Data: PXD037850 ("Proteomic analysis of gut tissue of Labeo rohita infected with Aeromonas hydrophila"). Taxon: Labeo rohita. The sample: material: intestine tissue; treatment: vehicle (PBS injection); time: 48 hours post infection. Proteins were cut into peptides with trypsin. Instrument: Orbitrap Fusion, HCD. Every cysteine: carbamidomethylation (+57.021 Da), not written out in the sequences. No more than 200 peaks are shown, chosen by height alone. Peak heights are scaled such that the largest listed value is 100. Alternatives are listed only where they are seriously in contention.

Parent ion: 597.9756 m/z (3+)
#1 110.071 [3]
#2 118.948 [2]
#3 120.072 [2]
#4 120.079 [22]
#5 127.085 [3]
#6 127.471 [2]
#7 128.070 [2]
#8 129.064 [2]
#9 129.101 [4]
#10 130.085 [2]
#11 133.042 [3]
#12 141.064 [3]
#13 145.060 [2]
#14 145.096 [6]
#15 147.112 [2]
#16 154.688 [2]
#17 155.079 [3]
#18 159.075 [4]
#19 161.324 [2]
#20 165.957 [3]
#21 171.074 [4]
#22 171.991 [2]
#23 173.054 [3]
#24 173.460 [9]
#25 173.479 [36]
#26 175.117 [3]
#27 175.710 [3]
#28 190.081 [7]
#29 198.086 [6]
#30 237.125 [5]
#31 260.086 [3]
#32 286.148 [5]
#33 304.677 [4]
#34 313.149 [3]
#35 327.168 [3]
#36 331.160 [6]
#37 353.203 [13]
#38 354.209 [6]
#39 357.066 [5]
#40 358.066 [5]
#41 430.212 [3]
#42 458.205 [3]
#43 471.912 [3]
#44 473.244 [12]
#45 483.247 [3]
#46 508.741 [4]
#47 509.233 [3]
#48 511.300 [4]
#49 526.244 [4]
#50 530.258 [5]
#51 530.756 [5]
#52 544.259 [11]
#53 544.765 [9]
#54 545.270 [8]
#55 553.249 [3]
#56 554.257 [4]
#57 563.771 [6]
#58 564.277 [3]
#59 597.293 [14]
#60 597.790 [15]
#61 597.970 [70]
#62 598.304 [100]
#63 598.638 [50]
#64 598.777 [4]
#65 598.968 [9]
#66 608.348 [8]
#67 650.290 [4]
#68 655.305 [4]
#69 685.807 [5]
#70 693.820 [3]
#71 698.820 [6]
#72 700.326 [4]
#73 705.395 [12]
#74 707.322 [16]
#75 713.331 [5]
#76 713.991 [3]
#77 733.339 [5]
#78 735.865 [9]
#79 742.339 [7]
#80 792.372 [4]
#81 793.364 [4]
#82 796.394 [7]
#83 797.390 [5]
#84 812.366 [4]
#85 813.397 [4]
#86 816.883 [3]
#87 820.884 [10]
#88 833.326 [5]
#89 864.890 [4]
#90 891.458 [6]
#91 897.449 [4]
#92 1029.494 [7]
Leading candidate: RREEAESTGAPPPAAPR
Estimated probability: 90%
PTMs: none
Molecular formula: C74H122N26O26
Calculated mass: 1790.9024 Da
Precursor error: +1.5 ppm
Bonds covered: 6 of 16
Residues the ladder does not order: R1-E4, A5-G9, P13-P16
Marked peaks: [(175.12, "y1+"), (286.15, "b4++"), (304.68, "y6++"), (313.15, "b5-NH3++"), (353.20, "y7++"), (508.74, "b9++"), (511.30, "y5+"), (544.26, "b10++"), (544.77, "b10++ iso1"), (545.27, "b10++ iso2"), (554.26, "b4-NH3+"), (597.97, "parent+++"), (598.30, "parent+++ iso1"), (598.64, "parent+++ iso2"), (598.97, "parent+++ iso3"), (608.35, "y6+"), (705.40, "y7+")]